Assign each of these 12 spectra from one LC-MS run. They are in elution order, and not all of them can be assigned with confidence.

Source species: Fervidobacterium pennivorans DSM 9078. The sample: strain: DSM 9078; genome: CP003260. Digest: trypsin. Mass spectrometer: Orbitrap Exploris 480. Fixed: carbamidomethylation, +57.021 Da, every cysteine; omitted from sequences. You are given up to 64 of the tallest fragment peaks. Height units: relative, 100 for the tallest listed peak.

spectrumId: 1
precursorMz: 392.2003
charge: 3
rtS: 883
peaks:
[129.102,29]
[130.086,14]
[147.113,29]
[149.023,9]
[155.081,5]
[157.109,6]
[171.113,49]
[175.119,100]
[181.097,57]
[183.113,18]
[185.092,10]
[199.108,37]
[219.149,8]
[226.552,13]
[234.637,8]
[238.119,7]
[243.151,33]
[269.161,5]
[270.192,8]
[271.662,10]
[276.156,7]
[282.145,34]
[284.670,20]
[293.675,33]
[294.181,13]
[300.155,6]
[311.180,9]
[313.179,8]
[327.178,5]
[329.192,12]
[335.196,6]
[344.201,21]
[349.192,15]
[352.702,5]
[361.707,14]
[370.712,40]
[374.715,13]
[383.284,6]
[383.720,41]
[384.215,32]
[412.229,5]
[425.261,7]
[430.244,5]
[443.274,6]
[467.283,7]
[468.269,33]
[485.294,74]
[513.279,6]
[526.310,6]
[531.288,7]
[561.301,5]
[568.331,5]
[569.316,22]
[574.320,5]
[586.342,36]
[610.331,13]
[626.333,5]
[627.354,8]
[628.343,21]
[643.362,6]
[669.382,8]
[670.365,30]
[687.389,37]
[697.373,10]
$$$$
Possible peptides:
1) ERYEHEIAK | 0.40
Matched peaks:
129.102	y1-18
130.086	y1-17
147.113	y1

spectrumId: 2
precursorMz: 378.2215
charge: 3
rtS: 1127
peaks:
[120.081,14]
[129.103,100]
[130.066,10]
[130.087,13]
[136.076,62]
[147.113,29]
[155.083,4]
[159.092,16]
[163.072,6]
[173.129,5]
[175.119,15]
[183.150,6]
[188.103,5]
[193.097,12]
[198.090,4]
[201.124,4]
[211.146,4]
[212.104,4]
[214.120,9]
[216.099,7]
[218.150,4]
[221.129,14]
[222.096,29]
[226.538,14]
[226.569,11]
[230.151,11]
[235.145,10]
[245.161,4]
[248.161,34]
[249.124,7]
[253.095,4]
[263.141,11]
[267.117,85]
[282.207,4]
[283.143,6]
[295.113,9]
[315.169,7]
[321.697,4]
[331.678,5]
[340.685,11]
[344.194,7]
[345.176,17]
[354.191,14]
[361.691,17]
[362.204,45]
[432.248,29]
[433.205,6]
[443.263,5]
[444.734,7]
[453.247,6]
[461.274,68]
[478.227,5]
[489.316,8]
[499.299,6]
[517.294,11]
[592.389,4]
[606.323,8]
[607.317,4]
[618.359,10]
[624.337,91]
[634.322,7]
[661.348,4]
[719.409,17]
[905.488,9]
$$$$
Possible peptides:
1) VKWTESVRK | 0.90
Modifications: none; Molecular formula: C51H85N15O14; Monoisotopic mass: 1131.6400 Da; Precursor error: +2.3 ppm; Organism: Fervidobacterium pennivorans; Residues whose order the peaks leave open: S6-R8
Matched peaks:
129.103	y1-18
130.087	y1-17
147.113	y1
159.092	immonium W
211.146	b2-17
245.161	y4^2
444.734	y7-17^2
453.247	y7^2
489.316	y4
517.294	y8^2
618.359	y5
719.409	y6
905.488	y7

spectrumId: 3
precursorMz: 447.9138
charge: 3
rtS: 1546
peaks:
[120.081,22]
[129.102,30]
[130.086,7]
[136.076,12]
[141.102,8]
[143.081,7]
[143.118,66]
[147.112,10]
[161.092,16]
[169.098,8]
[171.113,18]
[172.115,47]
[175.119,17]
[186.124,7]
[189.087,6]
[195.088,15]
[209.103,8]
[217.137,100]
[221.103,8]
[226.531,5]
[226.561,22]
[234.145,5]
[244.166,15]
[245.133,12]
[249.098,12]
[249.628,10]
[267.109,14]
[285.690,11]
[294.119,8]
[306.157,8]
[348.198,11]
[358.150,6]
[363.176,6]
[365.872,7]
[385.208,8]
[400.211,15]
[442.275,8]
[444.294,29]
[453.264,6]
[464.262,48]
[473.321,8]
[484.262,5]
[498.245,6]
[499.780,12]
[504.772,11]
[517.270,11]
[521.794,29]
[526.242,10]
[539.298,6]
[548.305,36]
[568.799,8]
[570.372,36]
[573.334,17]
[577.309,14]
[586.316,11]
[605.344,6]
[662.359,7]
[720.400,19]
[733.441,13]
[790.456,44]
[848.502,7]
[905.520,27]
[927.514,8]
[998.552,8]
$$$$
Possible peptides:
1) AVEHGKFEGLVR | 0.99
Modifications: none; Molecular formula: C60H96N18O17; Monoisotopic mass: 1340.7201 Da; Precursor error: -0.4 ppm; Organism: Fervidobacterium pennivorans; Residues whose order the peaks leave open: A1-V2, G9-V11
Matched peaks:
120.081	immonium F
143.118	a2
171.113	b2
175.119	y1
348.198	y9^3
385.208	b7^2
444.294	y4
453.264	y8^2
521.794	y9^2
573.334	y5
577.309	y10-18^2
586.316	y10^2
720.400	y6
848.502	y7
905.520	y8

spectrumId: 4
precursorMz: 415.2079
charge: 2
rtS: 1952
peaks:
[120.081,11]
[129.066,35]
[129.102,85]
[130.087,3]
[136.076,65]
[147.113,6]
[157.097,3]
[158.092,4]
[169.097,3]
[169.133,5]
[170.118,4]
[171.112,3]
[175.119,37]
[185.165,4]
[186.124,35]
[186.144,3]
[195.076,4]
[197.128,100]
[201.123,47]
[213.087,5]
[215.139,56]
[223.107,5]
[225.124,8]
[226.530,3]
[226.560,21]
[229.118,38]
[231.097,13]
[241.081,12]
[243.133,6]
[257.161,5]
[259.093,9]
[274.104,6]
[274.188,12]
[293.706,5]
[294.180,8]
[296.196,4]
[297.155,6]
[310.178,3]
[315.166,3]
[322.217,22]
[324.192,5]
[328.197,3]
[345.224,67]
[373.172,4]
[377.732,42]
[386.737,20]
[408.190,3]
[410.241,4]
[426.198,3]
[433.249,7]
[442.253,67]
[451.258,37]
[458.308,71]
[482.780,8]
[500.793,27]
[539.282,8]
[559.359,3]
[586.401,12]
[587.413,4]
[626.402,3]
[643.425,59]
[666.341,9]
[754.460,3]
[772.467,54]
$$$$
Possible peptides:
1) YSDAVFK | 0.85
Modifications: none; Molecular formula: C39H56N8O12; Monoisotopic mass: 828.4018 Da; Precursor error: -0.6 ppm; Organism: Fervidobacterium pennivorans; Residues whose order the peaks leave open: S2-V5
Matched peaks:
120.081	immonium F
129.102	y1-18
130.087	y1-17
136.076	immonium Y
147.113	y1
223.107	a2
294.180	y2
666.341	y6
Likely interfering peptide: EIVEEGKIAVR, charge 3, m/z 414.91; its peaks: y1 175.119, b2 243.133, y2 274.188, y3 345.224, y4 458.308, y5 586.401, y6 643.425, y7 772.467

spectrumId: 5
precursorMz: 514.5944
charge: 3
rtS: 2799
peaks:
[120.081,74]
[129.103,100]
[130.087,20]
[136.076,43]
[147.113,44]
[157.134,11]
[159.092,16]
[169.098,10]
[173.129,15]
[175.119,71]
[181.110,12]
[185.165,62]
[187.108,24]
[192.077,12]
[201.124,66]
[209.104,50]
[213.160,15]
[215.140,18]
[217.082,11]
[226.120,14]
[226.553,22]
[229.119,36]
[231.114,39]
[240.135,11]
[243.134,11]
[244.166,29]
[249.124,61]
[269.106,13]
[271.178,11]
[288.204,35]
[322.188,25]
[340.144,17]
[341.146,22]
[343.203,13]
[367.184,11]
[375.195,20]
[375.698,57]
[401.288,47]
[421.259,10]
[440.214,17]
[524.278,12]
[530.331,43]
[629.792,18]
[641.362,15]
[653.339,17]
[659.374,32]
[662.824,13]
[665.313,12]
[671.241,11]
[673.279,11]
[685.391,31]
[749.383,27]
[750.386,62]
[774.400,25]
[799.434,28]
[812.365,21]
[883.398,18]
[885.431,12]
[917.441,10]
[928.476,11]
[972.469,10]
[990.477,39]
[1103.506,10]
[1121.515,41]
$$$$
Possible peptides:
1) VLAHMSEDEELIR | 0.99
Modifications: none; Molecular formula: C65H108N18O23S; Monoisotopic mass: 1540.7555 Da; Precursor error: +3.8 ppm; Organism: Fervidobacterium pennivorans; Residues whose order the peaks leave open: V1-L2, S6-E7
Matched peaks:
175.119	y1
185.165	a2
213.160	b2
271.178	y2-17
288.204	y2
322.188	int. LAH
340.144	int. AHM
401.288	y3
421.259	b4
530.331	y4
629.792	y10^2
641.362	y5-18
659.374	y5
665.313	y11^2
774.400	y6
883.398	b8
885.431	y7-18
972.469	y8-18
990.477	y8
1103.506	y9-18
1121.515	y9

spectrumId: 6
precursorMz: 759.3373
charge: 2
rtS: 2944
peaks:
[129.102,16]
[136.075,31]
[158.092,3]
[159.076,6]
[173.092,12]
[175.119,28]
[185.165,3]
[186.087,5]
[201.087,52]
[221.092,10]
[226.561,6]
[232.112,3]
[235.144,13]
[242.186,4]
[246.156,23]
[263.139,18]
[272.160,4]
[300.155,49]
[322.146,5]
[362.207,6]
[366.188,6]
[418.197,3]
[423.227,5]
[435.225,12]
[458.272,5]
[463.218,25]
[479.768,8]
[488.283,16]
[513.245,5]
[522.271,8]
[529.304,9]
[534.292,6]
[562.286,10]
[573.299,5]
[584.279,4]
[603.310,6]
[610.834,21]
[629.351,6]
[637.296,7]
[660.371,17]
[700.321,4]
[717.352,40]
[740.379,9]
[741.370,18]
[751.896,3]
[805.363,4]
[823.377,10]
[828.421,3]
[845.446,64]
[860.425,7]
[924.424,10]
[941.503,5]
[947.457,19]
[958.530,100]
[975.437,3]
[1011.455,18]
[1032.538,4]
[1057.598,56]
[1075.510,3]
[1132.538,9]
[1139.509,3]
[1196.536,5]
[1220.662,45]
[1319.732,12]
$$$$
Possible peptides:
1) YGTGQSTWDSIM[Oxidation]R | 0.99
Modifications: oxidation on M12; Molecular formula: C64H96N18O23S; Monoisotopic mass: 1516.6616 Da; Precursor error: -1.1 ppm; Organism: Fervidobacterium pennivorans; Residues whose order the peaks leave open: Y1-G2, T3-G4, S10-M12
Matched peaks:
136.075	immonium Y
158.092	y1-17
175.119	y1
221.092	b2
458.272	y4-64
522.271	y4
573.299	y5-64
637.296	y5
805.363	y6-18
823.377	y6
860.425	y7-64
924.424	y7
947.457	y8-64
1011.455	y8
1075.510	y9-64
1132.538	y10-64
1139.509	y9

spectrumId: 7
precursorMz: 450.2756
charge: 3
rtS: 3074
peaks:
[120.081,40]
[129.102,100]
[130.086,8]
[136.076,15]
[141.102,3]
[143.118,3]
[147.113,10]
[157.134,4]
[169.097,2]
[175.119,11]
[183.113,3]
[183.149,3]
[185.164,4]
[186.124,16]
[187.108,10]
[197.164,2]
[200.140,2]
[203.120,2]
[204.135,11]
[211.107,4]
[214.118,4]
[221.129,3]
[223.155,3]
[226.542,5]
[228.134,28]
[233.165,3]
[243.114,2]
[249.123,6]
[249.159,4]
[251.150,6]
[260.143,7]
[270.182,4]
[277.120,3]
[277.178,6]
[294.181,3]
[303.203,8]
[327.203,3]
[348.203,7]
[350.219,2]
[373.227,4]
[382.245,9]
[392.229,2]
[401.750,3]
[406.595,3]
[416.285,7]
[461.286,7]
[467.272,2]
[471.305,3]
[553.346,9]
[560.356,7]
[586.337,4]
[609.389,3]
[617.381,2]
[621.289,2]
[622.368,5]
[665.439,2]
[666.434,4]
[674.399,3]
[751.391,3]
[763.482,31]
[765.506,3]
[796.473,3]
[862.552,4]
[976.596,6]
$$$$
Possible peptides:
1) MKINVPLHIVGK | 0.99
Modifications: none; Molecular formula: C62H109N17O14S; Monoisotopic mass: 1347.8061 Da; Precursor error: -0.8 ppm; Organism: Fervidobacterium pennivorans; Residues whose order the peaks leave open: none
Matched peaks:
129.102	y1-18
130.086	y1-17
147.113	y1
186.124	y2-18
187.108	y2-17
204.135	y2
243.114	b2-17
260.143	b2
270.182	int. IVG
277.178	y5^2
303.203	y3
327.203	int. INV
348.203	int. PLH
350.219	int. HIV
373.227	b3
382.245	y7^2
406.595	y11^3
416.285	y4
461.286	int. PLHI
467.272	b8^2
553.346	y5
560.356	int. PLHIV
586.337	b5
609.389	y11^2
617.381	int. PLHIVG
666.434	y6
763.482	y7
796.473	b7
862.552	y8
976.596	y9

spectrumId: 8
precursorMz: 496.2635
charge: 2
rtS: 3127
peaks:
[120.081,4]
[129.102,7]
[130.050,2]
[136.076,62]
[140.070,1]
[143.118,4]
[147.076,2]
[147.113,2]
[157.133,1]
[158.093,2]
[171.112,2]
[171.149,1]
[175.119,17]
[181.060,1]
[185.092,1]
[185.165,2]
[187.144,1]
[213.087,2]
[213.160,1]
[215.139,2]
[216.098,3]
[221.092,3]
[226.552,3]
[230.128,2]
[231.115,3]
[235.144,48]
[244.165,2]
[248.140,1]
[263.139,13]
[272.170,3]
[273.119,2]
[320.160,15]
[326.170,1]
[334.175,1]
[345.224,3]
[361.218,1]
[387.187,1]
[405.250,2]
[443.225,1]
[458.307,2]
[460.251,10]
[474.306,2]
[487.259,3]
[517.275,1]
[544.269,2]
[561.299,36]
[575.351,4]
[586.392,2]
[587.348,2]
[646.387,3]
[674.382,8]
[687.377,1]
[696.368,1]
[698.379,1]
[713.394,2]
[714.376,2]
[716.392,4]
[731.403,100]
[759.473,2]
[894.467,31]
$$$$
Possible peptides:
1) QFEELGIR | 0.90
Modifications: none; Molecular formula: C44H70N12O14; Monoisotopic mass: 990.5134 Da; Precursor error: -1.0 ppm; Organism: Fervidobacterium pennivorans; Residues whose order the peaks leave open: Q1-F2, G6-I7
Matched peaks:
120.081	immonium F
158.093	y1-17
175.119	y1
248.140	a2
345.224	y3
458.307	y4
487.259	precursor-18^2
587.348	y5
698.379	y6-18
716.392	y6
Likely interfering peptide: ETLATLVSR, charge 2, m/z 495.28; its peaks: y3 361.218, y5 575.351, y6 646.387, y7 759.473

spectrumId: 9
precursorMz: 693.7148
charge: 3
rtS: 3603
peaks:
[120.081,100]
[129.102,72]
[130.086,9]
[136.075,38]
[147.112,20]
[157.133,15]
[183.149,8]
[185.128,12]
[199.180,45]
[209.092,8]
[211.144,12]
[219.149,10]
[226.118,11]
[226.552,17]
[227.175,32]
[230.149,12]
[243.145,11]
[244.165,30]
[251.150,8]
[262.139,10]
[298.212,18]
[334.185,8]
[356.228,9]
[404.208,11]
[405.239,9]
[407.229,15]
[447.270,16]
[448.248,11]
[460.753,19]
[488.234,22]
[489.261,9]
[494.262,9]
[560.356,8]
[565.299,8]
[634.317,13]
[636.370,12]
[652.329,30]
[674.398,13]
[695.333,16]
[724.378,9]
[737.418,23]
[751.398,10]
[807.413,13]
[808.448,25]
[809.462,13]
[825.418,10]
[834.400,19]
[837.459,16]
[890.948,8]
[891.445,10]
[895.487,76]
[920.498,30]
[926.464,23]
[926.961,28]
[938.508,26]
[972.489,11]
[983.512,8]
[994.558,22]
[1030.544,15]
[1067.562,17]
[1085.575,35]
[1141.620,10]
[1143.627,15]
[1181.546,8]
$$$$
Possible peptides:
1) LPVHINYTFVSATTKYPK | 0.99
Modifications: none; Molecular formula: C99H151N23O26; Monoisotopic mass: 2078.1201 Da; Precursor error: +1.2 ppm; Organism: Fervidobacterium pennivorans; Residues whose order the peaks leave open: L1-P2, V3-H4, T14-K15
Matched peaks:
120.081	immonium F
129.102	y1-18
130.086	y1-17
136.075	immonium Y
147.112	y1
183.149	a2
211.144	b2
230.149	int. TK
244.165	y2
251.150	int. HI
334.185	int. PVH
407.229	y3
447.270	b4
448.248	y8^2
460.753	b8-18^2
494.262	int. TTKY
560.356	b5
636.370	y5
674.398	b6
724.378	int. PVHINY
737.418	y6
808.448	y7
809.462	a7
837.459	b7
895.487	y8
920.498	b8-18
938.508	b8
994.558	y9
1067.562	b9-18
1085.575	b9
1141.620	y10

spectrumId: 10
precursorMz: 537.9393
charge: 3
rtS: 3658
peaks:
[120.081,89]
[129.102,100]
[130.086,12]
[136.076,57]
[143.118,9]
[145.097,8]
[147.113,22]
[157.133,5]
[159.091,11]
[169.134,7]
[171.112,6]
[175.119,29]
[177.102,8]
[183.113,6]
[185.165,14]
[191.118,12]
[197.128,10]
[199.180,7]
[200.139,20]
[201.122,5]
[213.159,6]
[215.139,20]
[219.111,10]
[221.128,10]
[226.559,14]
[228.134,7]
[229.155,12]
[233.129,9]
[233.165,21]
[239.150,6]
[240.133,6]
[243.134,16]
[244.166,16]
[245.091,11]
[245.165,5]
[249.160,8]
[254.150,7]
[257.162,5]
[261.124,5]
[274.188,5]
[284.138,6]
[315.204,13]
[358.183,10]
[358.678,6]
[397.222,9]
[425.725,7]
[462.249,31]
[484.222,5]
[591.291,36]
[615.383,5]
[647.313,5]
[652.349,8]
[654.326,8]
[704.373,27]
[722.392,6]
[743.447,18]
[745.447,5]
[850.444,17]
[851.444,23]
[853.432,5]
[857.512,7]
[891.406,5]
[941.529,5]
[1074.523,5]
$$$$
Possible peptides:
1) QKPM[Oxidation]PYFLEGMVR | 0.99
Modifications: oxidation on M4; Molecular formula: C73H114N18O19S2; Monoisotopic mass: 1610.7949 Da; Precursor error: +0.7 ppm; Organism: Fervidobacterium pennivorans; Residues whose order the peaks leave open: Q1-K2, P3-Y6, G10-M11
Matched peaks:
120.081	b2-18^2
136.076	immonium Y
175.119	y1
239.150	b2-18
240.133	b2-17
257.162	b2
274.188	y2
462.249	y4
484.222	b4-17
591.291	y5
704.373	y6
851.444	y7
891.406	b7-17

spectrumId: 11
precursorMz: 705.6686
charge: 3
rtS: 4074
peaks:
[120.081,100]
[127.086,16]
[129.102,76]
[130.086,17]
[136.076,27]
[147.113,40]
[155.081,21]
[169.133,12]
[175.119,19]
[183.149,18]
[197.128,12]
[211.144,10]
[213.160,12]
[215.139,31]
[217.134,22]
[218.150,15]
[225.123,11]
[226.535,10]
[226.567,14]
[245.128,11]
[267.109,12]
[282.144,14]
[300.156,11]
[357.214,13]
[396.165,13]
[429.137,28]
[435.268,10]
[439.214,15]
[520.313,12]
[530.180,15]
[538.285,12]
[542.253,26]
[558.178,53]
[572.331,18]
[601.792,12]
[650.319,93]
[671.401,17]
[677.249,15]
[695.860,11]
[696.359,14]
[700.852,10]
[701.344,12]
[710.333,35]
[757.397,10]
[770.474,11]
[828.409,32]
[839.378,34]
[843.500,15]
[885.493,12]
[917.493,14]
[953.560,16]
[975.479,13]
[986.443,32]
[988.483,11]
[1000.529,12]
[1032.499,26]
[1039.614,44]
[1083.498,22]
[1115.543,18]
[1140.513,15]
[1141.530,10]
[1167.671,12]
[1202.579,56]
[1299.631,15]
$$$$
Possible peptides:
1) KIDPTSEGFGPFEGDVYEK | 0.99
Modifications: none; Molecular formula: C96H139N21O33; Monoisotopic mass: 2113.9844 Da; Precursor error: -0.2 ppm; Organism: Fervidobacterium pennivorans; Residues whose order the peaks leave open: K1-D3, P4-G8, G14-D15, Y17-E18
Matched peaks:
120.081	immonium F
129.102	y1-18
130.086	y1-17
136.076	immonium Y
147.113	y1
357.214	b3
439.214	y3
538.285	y4
542.253	y9^2
710.333	y6
828.409	b8
839.378	y7
975.479	b9
986.443	y8
1032.499	b10
1083.498	y9
1140.513	y10
Likely interfering peptide: EIGAPVELVQQVK, charge 2, m/z 705.40; its peaks: b3 300.156, b7 696.359, y9 1039.614, y11 1167.671

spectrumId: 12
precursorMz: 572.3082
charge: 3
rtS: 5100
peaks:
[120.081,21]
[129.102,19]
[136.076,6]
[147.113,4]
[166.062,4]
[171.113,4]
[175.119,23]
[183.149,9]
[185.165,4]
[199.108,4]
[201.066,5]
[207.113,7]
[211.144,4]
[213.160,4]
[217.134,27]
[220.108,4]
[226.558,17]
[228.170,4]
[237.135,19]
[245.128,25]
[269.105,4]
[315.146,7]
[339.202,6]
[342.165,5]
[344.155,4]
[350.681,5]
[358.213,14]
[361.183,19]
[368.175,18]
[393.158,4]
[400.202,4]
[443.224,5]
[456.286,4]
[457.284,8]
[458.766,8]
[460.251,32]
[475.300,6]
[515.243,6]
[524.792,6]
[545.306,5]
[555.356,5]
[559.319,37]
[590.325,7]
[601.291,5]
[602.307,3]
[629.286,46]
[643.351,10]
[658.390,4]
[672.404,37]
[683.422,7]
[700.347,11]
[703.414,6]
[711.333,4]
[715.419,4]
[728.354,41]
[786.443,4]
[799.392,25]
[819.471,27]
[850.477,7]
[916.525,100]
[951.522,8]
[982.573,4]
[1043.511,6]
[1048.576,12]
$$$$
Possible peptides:
1) VHMFNVAPFLVVGER | 0.99
Modifications: none; Molecular formula: C80H123N21O19S; Monoisotopic mass: 1713.9025 Da; Precursor error: +0.2 ppm; Organism: Fervidobacterium pennivorans; Residues whose order the peaks leave open: V1-H2, G13-E14
Matched peaks:
120.081	immonium F
171.113	int. VA
175.119	y1
185.165	int. LV-28
213.160	int. LV
217.134	int. PF-28
237.135	b2
245.128	int. PF
269.105	int. HM
315.146	b5^2
344.155	y3-17
358.213	int. PFL
361.183	y3
368.175	b3
393.158	int. MFN
400.202	b7^2
443.224	y4-17
458.766	y8^2
460.251	y4
515.243	b4
559.319	y5
601.291	a5
629.286	b5
672.404	y6
711.333	b6-17
728.354	b6
799.392	b7
819.471	y7
916.525	y8
1043.511	b9